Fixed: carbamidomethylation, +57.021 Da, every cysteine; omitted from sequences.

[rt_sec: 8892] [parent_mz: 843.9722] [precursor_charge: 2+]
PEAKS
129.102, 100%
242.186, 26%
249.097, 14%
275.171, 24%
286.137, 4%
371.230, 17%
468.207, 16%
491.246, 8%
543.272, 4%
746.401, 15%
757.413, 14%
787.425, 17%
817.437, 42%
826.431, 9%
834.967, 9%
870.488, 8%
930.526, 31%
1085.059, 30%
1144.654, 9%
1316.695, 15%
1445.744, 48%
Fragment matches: y1-18 (129.10); y15 (1445.74); y9 (817.44); y10 (930.53); b2 (242.19); y3 (275.17); y16^2+ (787.43); b3 (371.23); y8 (746.40); y14 (1316.70); b7 (757.41); y12 (1144.65); p-18^2+ (834.97); y5 (491.25); b8 (870.49); b5 (543.27)
Candidates, best first:
1) LKEGDTLIAAAITDGAK	90%
PTMs: none
Molecular formula: C73H127N19O26
Precursor mass error: +5.9 ppm
Organism: Pseudomonas putida
Precursor neutral mass: 1685.930 Da

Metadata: Sample source (organism): Pseudomonas putida KT2440. Experimental condition: strain: PaW85 (KT2440 isogenic); material: whole cells; genotype: truA deletion; medium: M9 glucose + casamino acids; time: mid-log phase. Digestion enzyme: trypsin. Mass spectrometer: LTQ Orbitrap XL.